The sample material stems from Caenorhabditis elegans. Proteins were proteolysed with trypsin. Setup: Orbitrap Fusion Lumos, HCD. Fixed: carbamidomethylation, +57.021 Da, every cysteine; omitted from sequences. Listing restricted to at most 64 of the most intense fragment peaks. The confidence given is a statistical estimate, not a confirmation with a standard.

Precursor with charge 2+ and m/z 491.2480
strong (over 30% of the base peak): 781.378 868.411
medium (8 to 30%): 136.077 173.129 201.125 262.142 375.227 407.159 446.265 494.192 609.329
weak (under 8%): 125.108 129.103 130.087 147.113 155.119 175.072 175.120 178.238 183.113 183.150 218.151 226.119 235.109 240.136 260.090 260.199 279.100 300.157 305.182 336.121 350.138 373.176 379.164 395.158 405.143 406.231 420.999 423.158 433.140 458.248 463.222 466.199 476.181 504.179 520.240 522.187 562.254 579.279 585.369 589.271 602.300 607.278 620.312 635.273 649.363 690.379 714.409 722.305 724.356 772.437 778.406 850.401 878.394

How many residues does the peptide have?
Length: 9 residues.

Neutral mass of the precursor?
By the relation M = (m/z − 1.00728) × 2, M is 980.481 Da.

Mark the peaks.
129.10 y1-H2O, 130.09 y1-NH3, 136.08 imm. Y, 147.11 y1, 173.13 a2, 183.11 b2-H2O, 201.13 b2, 235.11 int. YA, 240.14 b3-H2O, 260.09 int. SGD, 262.14 y2, 279.10 int. DY, 300.16 int. ALD, 336.12 int. GDY, 350.14 int. DYA, 373.18 b4, 375.23 y3, 407.16 int. GDYA, 423.16 int. SGDY, 446.27 y4, 463.22 int. DYAL, 579.28 a6, 589.27 b6-H2O, 607.28 b6, 609.33 y5, 724.36 y6, 781.38 y7, 850.40 y8-H2O, 868.41 y8

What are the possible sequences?
LSGDYALDK
Reliability: 99%

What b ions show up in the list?
b2, b4 and b6.